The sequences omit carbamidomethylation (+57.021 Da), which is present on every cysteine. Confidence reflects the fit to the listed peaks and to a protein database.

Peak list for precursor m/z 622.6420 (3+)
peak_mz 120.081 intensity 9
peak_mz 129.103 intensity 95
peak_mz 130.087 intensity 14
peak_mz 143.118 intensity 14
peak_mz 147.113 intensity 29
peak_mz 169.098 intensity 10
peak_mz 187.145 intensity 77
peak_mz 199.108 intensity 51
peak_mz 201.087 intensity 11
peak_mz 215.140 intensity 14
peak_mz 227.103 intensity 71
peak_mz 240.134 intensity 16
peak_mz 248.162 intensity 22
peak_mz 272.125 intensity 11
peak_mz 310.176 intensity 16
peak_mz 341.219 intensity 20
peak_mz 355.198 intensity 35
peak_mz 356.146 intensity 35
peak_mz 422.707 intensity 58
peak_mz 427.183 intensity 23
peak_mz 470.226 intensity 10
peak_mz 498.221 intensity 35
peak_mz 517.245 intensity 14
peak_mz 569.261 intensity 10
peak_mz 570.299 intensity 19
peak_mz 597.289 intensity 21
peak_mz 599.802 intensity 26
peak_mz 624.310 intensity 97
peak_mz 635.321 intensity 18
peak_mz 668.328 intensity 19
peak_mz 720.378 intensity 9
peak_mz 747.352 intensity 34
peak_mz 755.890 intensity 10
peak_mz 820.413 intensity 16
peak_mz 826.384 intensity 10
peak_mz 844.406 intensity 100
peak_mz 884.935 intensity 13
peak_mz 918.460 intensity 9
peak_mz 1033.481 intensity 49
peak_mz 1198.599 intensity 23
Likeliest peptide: PQ[+0.9840]EAAVAPEKPPASDETK
Match probability: 0.99
PTMs: deamidation on Q2 | Molecular formula: C80H128N20O31 | Backbone bonds with an ion: 11 of 17 | Protein: Myristoylated alanine-rich C-kinase substrate (MARCKS, P29966) | Precursor neutral mass: 1864.904 Da | Residues whose order the peaks leave open: P8-K10, P12-E16
Identified fragments:
147.113: y1
248.162: y2
747.352: y7
844.406: y8
422.707: y8^2+
1198.599: y11
599.802: y11^2+
635.321: y12^2+
720.378: y14^2+
755.890: y15^2+
820.413: y16^2+
884.935: y17^2+
227.103: b2
356.146: b3
427.183: b4
498.221: b5
597.289: b6
668.328: b7
129.103: y1-H2O
130.087: y1-NH3
199.108: a2
470.226: a5
169.098: internal AP
201.087: internal EA
272.125: internal EAA
355.198: internal PEK

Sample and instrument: The sample was sourced from Homo sapiens. Recorded for this sample: material: cells; extract: HLA class I bound peptides (immunoprecipitation); fraction: SCX fraction 1. The fragments were produced by HCD.